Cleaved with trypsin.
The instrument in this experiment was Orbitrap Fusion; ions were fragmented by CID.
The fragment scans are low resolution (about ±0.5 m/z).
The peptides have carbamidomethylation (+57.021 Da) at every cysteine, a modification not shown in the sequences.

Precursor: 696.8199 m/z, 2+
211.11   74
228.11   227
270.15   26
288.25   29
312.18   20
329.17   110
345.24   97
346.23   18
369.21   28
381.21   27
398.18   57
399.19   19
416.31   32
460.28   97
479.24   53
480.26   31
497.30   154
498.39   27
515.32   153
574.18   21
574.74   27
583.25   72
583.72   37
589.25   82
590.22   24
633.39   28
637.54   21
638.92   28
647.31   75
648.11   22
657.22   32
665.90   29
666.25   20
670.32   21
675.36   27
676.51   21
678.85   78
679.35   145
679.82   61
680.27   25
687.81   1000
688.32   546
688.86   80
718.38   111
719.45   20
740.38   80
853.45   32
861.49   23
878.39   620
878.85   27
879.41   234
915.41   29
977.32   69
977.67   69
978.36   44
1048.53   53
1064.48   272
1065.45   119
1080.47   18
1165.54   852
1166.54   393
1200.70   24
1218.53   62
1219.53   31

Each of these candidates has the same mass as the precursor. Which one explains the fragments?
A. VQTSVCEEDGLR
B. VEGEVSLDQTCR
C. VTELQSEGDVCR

A

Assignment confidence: very strong
Identified fragments: 288.25 = y2 +LR, 345.24 = y3 +G, 460.28 = y4 +D, 589.25 = y5 +E, 718.38 = y6 +E, 878.39 = y7 +C, 1064.48 = y9 +SV, 1165.54 = y10 +T, 583.25 = y10++, 228.11 = b2 +VQ, 329.17 = b3 +T, 416.31 = b4 +S, 515.32 = b5 +V, 675.36 = b6 +C, 1048.53 = b9 +EED, 1218.53 = b11 +GL, 270.15 = y2-H2O, 211.11 = b2-NH3, 312.18 = b3-NH3, 398.18 = b4-H2O, 399.19 = b4-NH3, 497.30 = b5-H2O, 915.41 = b8-H2O, 687.81 = precursor-H2O++, 590.22 = y5 iso1, 719.45 = y6 iso1, 1065.45 = y9 iso1, 1166.54 = y10 iso1, 1219.53 = b11 iso1